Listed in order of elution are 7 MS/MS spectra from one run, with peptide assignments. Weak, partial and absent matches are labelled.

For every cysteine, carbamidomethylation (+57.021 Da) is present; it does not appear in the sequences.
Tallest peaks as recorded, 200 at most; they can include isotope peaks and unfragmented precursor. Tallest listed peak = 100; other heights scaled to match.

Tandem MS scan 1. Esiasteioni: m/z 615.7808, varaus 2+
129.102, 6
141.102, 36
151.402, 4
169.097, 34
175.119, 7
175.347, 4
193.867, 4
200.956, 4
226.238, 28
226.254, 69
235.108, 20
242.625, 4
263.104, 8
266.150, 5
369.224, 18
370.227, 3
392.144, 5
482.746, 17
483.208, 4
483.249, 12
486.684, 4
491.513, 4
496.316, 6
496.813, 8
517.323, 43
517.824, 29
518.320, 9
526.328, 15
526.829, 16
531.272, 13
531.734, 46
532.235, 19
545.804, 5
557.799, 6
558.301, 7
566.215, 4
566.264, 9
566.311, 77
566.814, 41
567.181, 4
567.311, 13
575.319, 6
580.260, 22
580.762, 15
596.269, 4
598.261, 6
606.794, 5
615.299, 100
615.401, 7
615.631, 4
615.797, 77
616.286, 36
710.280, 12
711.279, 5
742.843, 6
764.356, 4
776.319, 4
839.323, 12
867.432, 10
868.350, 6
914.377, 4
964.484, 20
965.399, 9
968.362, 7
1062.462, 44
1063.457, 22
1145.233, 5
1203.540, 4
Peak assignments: y1 at 175.12, y3 at 369.22, y8 at 868.35, y9 at 965.40, y9(2+) at 483.21, y10 at 1062.46, y10(2+) at 531.73, y11(2+) at 580.26, b2 at 169.10, b3 at 266.15, y9-H3PO4 at 867.43, y10-H3PO4 at 964.48, y10-H3PO4(2+) at 482.75, y11-H3PO4(2+) at 531.27, b9-H3PO4 at 764.36, a2 at 141.10, y3+i at 370.23, y10-H3PO4(2+)+i at 483.25, y10(2+)+i at 532.24, y11(2+)+i at 580.76, y10+i at 1063.46
Putative peptide: APPPSSTGS(ph)PPR
Match confidence: tentative, 40%
Alternative assignments: APPPSS(ph)TGSPPR - speculative, 25%; APPPS(ph)STGSPPR - speculative, 20%; APPPSST(ph)GSPPR - speculative, 15%

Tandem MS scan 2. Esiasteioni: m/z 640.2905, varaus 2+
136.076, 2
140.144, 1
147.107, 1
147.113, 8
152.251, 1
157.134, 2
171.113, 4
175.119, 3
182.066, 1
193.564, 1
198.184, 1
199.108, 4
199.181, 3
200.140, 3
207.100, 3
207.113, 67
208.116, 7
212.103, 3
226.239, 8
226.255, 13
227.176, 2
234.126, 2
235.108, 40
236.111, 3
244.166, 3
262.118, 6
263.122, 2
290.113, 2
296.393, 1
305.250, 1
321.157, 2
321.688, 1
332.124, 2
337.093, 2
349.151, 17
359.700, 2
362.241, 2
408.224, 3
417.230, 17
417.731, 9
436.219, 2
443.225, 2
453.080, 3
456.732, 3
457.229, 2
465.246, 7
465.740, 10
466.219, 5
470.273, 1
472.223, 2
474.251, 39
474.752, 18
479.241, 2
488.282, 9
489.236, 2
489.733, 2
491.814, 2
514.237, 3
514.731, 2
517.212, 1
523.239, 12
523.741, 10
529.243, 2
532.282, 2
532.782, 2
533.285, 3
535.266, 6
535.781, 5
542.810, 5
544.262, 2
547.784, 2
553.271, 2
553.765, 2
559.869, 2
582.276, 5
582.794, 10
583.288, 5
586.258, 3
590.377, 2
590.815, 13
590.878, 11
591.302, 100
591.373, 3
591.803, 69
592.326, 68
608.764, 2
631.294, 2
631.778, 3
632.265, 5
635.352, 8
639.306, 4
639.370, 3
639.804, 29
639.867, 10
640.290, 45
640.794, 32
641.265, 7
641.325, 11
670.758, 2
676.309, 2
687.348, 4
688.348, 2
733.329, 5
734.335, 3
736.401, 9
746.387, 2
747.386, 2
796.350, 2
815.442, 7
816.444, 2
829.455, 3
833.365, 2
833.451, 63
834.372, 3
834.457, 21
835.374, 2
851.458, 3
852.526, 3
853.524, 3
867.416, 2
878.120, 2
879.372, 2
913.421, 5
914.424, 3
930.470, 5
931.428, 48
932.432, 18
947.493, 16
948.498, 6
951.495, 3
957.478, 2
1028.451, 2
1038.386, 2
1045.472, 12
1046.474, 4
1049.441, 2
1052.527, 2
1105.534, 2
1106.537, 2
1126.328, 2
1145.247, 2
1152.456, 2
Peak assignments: y1 at 147.11, y3 at 362.24, y4 at 529.24, y5 at 586.26, y6 at 733.33, y7 at 834.37, y8 at 931.43, y8(2+) at 466.22, y9 at 1045.47, y9(2+) at 523.24, b2 at 235.11, b3 at 349.15, y5-H3PO4 at 488.28, y6-H3PO4 at 635.35, y7-H3PO4 at 736.40, y8-H3PO4 at 833.45, y8-H2O at 913.42, y8-H3PO4(2+) at 417.23, y9-H3PO4 at 947.49, y9-NH3 at 1028.45, y9-H3PO4(2+) at 474.25, y9-H2O(2+) at 514.24, y9-NH3(2+) at 514.73, y10-H3PO4(2+) at 547.78, b3-NH3 at 332.12, b6-H2O at 676.31, a2 at 207.11, a3 at 321.16, precursor-H3PO4(2+) at 591.30, precursor-NH3(2+) at 631.78, precursor(2+) at 640.29, internal-PT-CO at 171.11, internal-PT at 199.11, internal-NP at 212.10, internal-FN-CO at 234.13, internal-FN at 262.12, a2+i at 208.12, b2+i at 236.11, internal-FN+i at 263.12, y8-H3PO4(2+)+i at 417.73, y9-H3PO4(2+)+i at 474.75, y9(2+)+i at 523.74, precursor-H3PO4(2+)+i at 591.80, precursor(2+)+i at 640.79, y6+i at 734.34, y8-H3PO4+i at 834.46, y7+i at 835.37, y8-H2O+i at 914.42, y8+i at 932.43, y9-H3PO4+i at 948.50, y9+i at 1046.47
Putative peptide: SFNPTFGS(ph)SKK
Match confidence: good, 90%
Alternative assignments: SFNPTFGSS(ph)KK - speculative, 5%
Modifications: phosphorylation on S8; Precursor mass error: +1.5 ppm; Bonds covered: 8 of 10

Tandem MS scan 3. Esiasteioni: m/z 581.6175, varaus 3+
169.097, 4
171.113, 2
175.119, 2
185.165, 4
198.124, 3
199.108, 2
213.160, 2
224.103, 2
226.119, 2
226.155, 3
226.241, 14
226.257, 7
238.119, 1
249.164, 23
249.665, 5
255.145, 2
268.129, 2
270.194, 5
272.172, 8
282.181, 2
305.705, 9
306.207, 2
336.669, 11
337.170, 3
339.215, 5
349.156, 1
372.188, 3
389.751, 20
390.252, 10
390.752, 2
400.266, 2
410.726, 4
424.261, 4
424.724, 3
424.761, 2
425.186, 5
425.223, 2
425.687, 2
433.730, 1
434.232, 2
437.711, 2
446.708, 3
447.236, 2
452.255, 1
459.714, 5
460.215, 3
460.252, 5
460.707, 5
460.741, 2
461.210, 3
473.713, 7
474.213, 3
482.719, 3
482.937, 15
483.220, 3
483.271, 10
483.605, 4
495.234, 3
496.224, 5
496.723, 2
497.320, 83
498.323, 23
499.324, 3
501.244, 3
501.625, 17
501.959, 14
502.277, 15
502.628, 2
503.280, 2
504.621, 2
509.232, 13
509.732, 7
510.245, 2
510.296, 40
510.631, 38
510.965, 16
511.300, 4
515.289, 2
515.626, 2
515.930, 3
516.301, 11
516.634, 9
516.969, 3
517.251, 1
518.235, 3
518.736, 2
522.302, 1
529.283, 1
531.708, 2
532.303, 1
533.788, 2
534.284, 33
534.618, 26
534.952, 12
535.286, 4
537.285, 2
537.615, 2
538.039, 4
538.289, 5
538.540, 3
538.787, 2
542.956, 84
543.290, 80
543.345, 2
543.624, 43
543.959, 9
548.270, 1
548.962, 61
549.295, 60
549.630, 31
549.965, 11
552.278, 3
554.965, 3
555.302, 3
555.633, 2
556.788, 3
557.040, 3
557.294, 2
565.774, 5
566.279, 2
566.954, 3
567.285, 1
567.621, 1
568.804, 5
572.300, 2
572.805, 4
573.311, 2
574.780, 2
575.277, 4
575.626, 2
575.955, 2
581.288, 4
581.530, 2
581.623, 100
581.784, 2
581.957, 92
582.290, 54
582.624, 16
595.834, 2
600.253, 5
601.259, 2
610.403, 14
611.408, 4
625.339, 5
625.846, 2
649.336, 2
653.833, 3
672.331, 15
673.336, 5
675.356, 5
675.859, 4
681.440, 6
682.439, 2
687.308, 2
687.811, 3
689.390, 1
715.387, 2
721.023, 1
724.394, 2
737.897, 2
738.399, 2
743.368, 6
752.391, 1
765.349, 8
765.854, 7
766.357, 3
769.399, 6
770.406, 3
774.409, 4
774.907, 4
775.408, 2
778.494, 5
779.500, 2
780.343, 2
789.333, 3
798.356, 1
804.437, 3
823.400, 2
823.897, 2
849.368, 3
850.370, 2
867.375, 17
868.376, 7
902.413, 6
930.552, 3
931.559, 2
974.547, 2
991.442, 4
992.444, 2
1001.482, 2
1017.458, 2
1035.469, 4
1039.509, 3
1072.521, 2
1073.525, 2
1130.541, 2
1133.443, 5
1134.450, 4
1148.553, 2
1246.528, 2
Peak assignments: y1 at 175.12, y2 at 272.17, y3 at 400.27, y4 at 497.32, y4(2+) at 249.16, y5 at 610.40, y5(2+) at 305.71, y6 at 681.44, y7 at 778.49, y7(2+) at 389.75, y10(2+) at 572.30, y11(2+) at 653.83, b2 at 270.19, b4 at 600.25, b5(2+) at 349.16, b6 at 798.36, b8(2+) at 531.71, b9 at 1133.44, b10 at 1246.53, y2-NH3 at 255.15, y8-H3PO4(2+) at 424.26, b3-H3PO4 at 339.22, b4-H3PO4 at 502.28, b6-H2O at 780.34, b7-H3PO4 at 867.38, b8-H3PO4(2+) at 482.72, b9-H3PO4 at 1035.47, b9-H3PO4(2+) at 518.24, b10-H3PO4 at 1148.55, b10-H3PO4(2+) at 574.78, precursor-H3PO4(3+) at 548.96, internal-PAL at 282.18, y4(2+)+i at 249.67, y5(2+)+i at 306.21, y7(2+)+i at 390.25, y7(2+)+2i at 390.75, y8-H3PO4(2+)+i at 424.76, b8-H3PO4(2+)+i at 483.22, y4+i at 498.32, y4+2i at 499.32, b4-H3PO4+i at 503.28, b9-H3PO4(2+)+i at 518.74, precursor-H3PO4(3+)+i at 549.30, precursor-H3PO4(3+)+2i at 549.63, precursor-H3PO4(3+)+3i at 549.97, b4+i at 601.26, y5+i at 611.41, y6+i at 682.44, y7+i at 779.50, b7-H3PO4+i at 868.38, b9+i at 1134.45
Putative peptide: RLS(ph)YPTS(ph)PALPKPR
Match confidence: good, 95%
Modifications: phosphorylation on S3 and phosphorylation on S7; Precursor mass error: -0.6 ppm; Bonds covered: 12 of 13

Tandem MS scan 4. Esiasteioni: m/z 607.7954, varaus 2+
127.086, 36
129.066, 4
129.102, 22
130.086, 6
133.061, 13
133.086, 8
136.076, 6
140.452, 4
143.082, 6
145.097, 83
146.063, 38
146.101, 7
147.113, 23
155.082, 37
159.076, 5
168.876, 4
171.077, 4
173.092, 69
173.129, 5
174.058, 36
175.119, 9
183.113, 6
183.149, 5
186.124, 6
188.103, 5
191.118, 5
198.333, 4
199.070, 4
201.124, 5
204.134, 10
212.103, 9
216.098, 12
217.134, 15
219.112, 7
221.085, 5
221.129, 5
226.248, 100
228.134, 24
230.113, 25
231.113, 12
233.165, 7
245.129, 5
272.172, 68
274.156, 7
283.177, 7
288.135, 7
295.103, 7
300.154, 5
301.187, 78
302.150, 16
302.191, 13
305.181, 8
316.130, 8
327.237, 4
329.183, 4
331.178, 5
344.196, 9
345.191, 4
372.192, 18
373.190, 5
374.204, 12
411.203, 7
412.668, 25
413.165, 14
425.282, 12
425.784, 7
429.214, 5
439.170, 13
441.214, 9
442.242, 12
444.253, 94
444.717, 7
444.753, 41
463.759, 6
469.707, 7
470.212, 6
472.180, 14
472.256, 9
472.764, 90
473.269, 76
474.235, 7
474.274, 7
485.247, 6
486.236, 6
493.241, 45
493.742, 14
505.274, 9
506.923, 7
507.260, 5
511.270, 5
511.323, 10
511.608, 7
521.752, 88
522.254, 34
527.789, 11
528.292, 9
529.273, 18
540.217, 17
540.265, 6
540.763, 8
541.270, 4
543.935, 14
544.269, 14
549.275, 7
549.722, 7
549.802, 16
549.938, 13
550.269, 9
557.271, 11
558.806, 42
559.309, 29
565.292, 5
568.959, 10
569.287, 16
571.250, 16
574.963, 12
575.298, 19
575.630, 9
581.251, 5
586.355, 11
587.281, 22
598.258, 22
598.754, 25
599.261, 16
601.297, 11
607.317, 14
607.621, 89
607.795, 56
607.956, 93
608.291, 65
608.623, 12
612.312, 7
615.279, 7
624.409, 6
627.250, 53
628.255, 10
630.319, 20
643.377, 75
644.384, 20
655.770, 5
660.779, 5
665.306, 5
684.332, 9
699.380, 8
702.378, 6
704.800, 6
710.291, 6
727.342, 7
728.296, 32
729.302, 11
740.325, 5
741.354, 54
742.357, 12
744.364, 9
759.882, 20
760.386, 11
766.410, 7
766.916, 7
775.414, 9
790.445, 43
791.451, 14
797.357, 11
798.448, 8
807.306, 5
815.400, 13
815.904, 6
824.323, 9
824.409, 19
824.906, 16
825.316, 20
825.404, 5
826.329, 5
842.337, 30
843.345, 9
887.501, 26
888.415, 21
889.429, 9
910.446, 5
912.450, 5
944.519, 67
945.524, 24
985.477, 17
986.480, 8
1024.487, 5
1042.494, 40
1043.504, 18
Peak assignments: y1 at 147.11, y3 at 305.18, y4 at 472.18, y5 at 571.25, y6 at 684.33, y7 at 741.35, y8 at 888.42, y8(2+) at 444.72, y9 at 985.48, y9(2+) at 493.24, y10 at 1042.49, y10(2+) at 521.75, y11(2+) at 557.27, b2 at 173.09, b3 at 230.11, b5 at 474.24, y1-H2O at 129.10, y1-NH3 at 130.09, y4-H3PO4 at 374.20, y6-H3PO4 at 586.36, y7-H3PO4 at 643.38, y8-H3PO4 at 790.45, y9-H3PO4 at 887.50, y9-H3PO4(2+) at 444.25, y10-H3PO4 at 944.52, y10-H2O at 1024.49, y10-H3PO4(2+) at 472.76, b2-H2O at 155.08, b3-H2O at 212.10, a2 at 145.10, precursor-H3PO4(2+) at 558.81, precursor(2+) at 607.80, internal-AG at 129.07, internal-GT at 159.08, internal-PF-CO at 217.13, internal-PF at 245.13, internal-GPF at 302.15, a2+i at 146.10, y9-H3PO4(2+)+i at 444.75, y10-H3PO4(2+)+i at 473.27, y9(2+)+i at 493.74, y10(2+)+i at 522.25, precursor-H3PO4(2+)+i at 559.31, precursor(2+)+i at 608.29, y7-H3PO4+i at 644.38, y7+i at 742.36, y8-H3PO4+i at 791.45, y10-H3PO4+i at 945.52, y9+i at 986.48, y10+i at 1043.50
Putative peptide: TAGPFGIVS(ph)GTK
Match confidence: good, 85%
Alternative assignments: TAGPFGIVSGT(ph)K - speculative, 15%
Modifications: phosphorylation on S9; Precursor mass error: +1.5 ppm; Bonds covered: 10 of 11

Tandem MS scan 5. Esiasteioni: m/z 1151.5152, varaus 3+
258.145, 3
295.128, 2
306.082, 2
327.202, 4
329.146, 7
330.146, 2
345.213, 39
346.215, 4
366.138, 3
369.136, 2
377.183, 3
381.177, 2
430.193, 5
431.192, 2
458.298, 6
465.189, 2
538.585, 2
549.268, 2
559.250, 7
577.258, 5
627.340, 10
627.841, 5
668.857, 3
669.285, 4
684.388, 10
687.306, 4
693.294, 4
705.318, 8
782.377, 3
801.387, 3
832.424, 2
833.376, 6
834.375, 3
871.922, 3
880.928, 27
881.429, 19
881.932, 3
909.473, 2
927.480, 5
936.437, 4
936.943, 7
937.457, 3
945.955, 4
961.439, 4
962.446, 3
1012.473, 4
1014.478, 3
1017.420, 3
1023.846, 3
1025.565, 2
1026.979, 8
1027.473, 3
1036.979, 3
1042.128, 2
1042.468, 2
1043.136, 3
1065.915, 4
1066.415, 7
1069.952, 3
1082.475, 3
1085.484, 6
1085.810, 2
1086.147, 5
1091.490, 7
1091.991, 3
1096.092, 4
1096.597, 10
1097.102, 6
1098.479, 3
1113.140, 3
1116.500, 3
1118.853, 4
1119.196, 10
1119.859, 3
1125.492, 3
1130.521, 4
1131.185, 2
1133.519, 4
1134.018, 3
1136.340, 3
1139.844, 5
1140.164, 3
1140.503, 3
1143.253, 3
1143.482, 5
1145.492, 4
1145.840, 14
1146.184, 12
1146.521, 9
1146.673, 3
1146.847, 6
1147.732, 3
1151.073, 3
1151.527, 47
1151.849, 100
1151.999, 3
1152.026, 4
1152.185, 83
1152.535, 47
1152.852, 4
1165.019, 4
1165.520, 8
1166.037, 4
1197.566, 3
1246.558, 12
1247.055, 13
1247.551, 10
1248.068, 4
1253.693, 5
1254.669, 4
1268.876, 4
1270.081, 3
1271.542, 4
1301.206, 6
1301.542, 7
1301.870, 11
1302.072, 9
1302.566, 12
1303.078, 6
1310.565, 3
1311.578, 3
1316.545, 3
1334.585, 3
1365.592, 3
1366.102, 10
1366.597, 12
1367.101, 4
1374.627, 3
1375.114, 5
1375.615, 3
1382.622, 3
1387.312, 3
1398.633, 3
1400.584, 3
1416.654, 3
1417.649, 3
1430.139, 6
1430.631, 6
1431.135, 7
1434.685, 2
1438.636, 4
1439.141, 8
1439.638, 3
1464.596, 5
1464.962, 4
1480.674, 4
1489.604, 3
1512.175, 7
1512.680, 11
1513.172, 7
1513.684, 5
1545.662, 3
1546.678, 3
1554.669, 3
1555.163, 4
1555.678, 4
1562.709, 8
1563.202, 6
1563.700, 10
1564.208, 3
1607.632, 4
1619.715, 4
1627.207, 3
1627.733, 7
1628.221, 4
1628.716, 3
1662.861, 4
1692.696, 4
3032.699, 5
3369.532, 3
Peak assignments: y3 at 345.21, y4 at 458.30, y6 at 684.39, y8 at 927.48, y11 at 1253.69, y11(2+) at 627.34, y12 at 1434.69, y16(2+) at 880.93, y18(2+) at 1026.98, y19(2+) at 1091.49, y20(2+) at 1165.02, y21(2+) at 1246.56, y22(2+) at 1310.57, y23(2+) at 1374.63, y24(2+) at 1438.64, y25(2+) at 1512.18, y26(2+) at 1562.71, y26(3+) at 1042.13, y27(2+) at 1627.21, b3 at 329.15, b4 at 430.19, b5 at 577.26, b6 at 705.32, b7 at 833.38, b8 at 961.44, b10 at 1271.54, b11 at 1400.58, b13 at 1692.70, b26(2+) at 1554.67, y3-H2O at 327.20, y8-H2O at 909.47, y12-H2O at 1416.65, y12-H3PO4(2+) at 668.86, y16-H3PO4 at 1662.86, y16-H2O(2+) at 871.92, y17-H2O(2+) at 936.44, y17-NH3(2+) at 936.94, y19-H2O(2+) at 1082.48, y21-H3PO4(2+) at 1197.57, y22-NH3(2+) at 1302.07, y23-H2O(2+) at 1365.59, y23-NH3(2+) at 1366.10, y24-NH3(2+) at 1430.14, b5-H2O at 559.25, b6-H2O at 687.31, b12-H2O at 1545.66, b25-NH3(2+) at 1489.60, a5 at 549.27, precursor-H3PO4(3+) at 1118.85, precursor-H2O(3+) at 1145.49, precursor-NH3(3+) at 1145.84, internal-TFQ at 377.18, b3+i at 330.15, y3+i at 346.22, b4+i at 431.19, y11(2+)+i at 627.84, b7+i at 834.38, y16(2+)+i at 881.43, y16(2+)+2i at 881.93, b8+i at 962.45, y18(2+)+i at 1027.47, y26(3+)+i at 1042.47, y19(2+)+i at 1091.99, precursor-H3PO4(3+)+i at 1119.20, precursor-NH3(3+)+i at 1146.18, precursor-NH3(3+)+2i at 1146.52, precursor-NH3(3+)+3i at 1146.85, y20(2+)+i at 1165.52, y21(2+)+i at 1247.06, y21(2+)+2i at 1247.55, y22-NH3(2+)+i at 1302.57, y22-NH3(2+)+2i at 1303.08, y23-NH3(2+)+i at 1366.60, y23-NH3(2+)+2i at 1367.10, y12-H2O+i at 1417.65, y24-NH3(2+)+i at 1430.63, y24-NH3(2+)+2i at 1431.14, y24(2+)+i at 1439.14, y24(2+)+2i at 1439.64, y25(2+)+i at 1512.68, y25(2+)+2i at 1513.17, y25(2+)+3i at 1513.68, b12-H2O+i at 1546.68, b26(2+)+i at 1555.16, b26(2+)+2i at 1555.68, y26(2+)+i at 1563.20, y26(2+)+2i at 1563.70, y26(2+)+3i at 1564.21
Putative peptide: AQETFQQQYM(ox)EYEPTGAT(ph)PTKNEPEIPTK
Match confidence: good, 90%
Modifications: oxidation on M10 and phosphorylation on T18; Precursor mass error: +2.0 ppm; Bonds covered: 17 of 28

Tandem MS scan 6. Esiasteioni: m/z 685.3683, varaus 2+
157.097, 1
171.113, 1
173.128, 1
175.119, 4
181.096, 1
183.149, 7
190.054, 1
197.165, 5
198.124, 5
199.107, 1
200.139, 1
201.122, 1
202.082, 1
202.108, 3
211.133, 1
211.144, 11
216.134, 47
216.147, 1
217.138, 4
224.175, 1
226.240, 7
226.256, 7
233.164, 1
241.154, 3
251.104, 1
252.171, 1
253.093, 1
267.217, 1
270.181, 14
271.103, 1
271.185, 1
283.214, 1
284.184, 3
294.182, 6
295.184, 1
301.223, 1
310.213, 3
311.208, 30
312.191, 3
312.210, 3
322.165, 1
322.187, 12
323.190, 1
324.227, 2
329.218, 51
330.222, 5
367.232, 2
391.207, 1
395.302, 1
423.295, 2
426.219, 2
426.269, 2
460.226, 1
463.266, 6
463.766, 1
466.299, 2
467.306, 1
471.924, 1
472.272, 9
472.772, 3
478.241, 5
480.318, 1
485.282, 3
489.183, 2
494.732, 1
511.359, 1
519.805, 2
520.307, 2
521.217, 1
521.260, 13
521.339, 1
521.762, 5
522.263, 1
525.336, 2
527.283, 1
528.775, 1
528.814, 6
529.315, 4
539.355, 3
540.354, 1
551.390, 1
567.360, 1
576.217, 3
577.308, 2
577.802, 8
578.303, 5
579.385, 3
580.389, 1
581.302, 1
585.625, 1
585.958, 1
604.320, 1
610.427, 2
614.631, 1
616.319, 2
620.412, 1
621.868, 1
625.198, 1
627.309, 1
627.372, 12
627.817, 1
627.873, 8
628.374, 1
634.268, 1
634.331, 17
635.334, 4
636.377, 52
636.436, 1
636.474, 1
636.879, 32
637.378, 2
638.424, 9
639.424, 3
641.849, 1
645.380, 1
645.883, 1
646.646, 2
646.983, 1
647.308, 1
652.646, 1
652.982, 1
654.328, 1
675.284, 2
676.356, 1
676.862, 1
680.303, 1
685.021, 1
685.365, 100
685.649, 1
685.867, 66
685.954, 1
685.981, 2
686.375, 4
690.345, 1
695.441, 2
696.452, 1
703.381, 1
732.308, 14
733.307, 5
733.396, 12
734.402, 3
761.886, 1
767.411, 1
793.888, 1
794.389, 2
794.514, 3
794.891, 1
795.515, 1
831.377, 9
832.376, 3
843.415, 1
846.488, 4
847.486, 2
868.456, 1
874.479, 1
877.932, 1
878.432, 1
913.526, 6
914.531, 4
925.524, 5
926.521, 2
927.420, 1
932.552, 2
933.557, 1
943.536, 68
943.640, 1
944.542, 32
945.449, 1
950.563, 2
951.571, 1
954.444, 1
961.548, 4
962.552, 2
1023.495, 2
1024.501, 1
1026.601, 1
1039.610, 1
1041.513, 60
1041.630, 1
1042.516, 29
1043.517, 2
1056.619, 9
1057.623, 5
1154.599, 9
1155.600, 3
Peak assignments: y1 at 175.12, y2 at 322.19, y3 at 489.18, y4 at 576.22, y5 at 675.28, y6 at 732.31, y7 at 831.38, y9 at 1041.51, y9(2+) at 521.26, y10 at 1154.60, y10(2+) at 577.80, y11(2+) at 641.85, b2 at 216.13, b3 at 329.22, b4 at 426.27, b5 at 539.36, b6 at 638.42, b7 at 695.44, b8 at 794.51, y3-H3PO4 at 391.21, y4-H3PO4 at 478.24, y5-H3PO4 at 577.31, y6-H3PO4 at 634.33, y7-H3PO4 at 733.40, y8-H3PO4 at 846.49, y9-H3PO4 at 943.54, y9-H2O at 1023.50, y9-H3PO4(2+) at 472.27, y10-H3PO4 at 1056.62, y10-H3PO4(2+) at 528.81, b2-H2O at 198.12, b2-NH3 at 199.11, b3-H2O at 311.21, b3-NH3 at 312.19, b6-H2O at 620.41, b10-H3PO4 at 950.56, a3 at 301.22, a5 at 511.36, a6 at 610.43, precursor-H3PO4(2+) at 636.38, precursor-H2O(2+) at 676.36, precursor(2+) at 685.37, internal-VG at 157.10, internal-LP-CO at 183.15, internal-LP at 211.14, internal-LVG at 270.18, internal-PLV at 310.21, internal-LPL at 324.23, internal-PLVG at 367.23, internal-LPLV at 423.30, internal-PLVGV at 466.30, b2+i at 217.14, internal-LVG+i at 271.19, b3-H2O+i at 312.21, y2+i at 323.19, b3+i at 330.22, internal-PLVGV+i at 467.31, y9-H3PO4(2+)+i at 472.77, y9(2+)+i at 521.76, y9(2+)+2i at 522.26, y10-H3PO4(2+)+i at 529.32, b5+i at 540.35, y10(2+)+i at 578.30, y6-H3PO4+i at 635.33, precursor-H3PO4(2+)+i at 636.88, precursor-H3PO4(2+)+2i at 637.38, b6+i at 639.42, precursor-H2O(2+)+i at 676.86, precursor(2+)+i at 685.87, precursor(2+)+2i at 686.38, y6+i at 733.31, y7-H3PO4+i at 734.40, b8+i at 795.52, y7+i at 832.38, y8-H3PO4+i at 847.49, y9-H3PO4+i at 944.54, b10-H3PO4+i at 951.57, y9-H2O+i at 1024.50, y9+i at 1042.52, y9+2i at 1043.52, y10-H3PO4+i at 1057.62, y10+i at 1155.60
Putative peptide: SKLPLVGVSS(ph)FR
Match confidence: good, 90%
Alternative assignments: SKLPLVGVS(ph)SFR - speculative, 10%
Modifications: phosphorylation on S10; Precursor mass error: +3.9 ppm; Bonds covered: 11 of 11

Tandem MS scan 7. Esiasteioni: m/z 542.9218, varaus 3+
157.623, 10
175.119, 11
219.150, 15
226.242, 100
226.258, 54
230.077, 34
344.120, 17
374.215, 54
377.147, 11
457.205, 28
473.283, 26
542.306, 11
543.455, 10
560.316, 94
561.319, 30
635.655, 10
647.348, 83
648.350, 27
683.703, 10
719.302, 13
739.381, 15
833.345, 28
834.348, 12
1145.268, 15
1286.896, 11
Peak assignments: y1 at 175.12, y3 at 374.22, y4 at 473.28, y5 at 560.32, y6 at 647.35, b2 at 230.08, b3 at 344.12, b4 at 457.21, b6 at 719.30, b7 at 833.35, internal-FDN at 377.15, y5+i at 561.32, y6+i at 648.35, b7+i at 834.35
Putative peptide: NDNLFDNFSSVAQR
Match confidence: firm, 99%
Modifications: none; Precursor mass error: +0.1 ppm; Bonds covered: 10 of 13

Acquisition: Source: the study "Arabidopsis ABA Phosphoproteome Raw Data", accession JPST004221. Material from Arabidopsis thaliana was analysed. Sample details: strain: Col-0; genotype: wild type; material: root; treatment: abscisic acid (ABA); dose: 50 µM; time: 0 min; extract: phosphopeptide enrichment (HAMMOC). The peptides result from digestion with trypsin. Acquisition details: instrument Q Exactive, fragmentation HCD.